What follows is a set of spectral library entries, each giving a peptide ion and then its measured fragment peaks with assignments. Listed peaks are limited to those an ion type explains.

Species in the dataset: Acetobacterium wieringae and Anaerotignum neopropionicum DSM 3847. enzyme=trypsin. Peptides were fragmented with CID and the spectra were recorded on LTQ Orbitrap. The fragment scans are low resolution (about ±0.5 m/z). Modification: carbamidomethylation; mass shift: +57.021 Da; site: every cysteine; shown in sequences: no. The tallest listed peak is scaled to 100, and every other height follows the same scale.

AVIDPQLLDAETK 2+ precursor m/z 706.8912
248.23 2 y2
284.17 2 b3
359.27 3 y3-H2O
377.31 5 y3
399.30 10 b4
448.29 7 y4
459.14 9 y8^2
478.30 8 b5-H2O
507.86 54 y9^2
563.32 26 y5
565.37 11 y10^2
621.74 45 y11^2
737.30 10 b7
850.36 14 b8
1014.55 100 y9
1036.46 9 b10
1129.54 52 y10
1242.56 30 y11
Reliability: 90%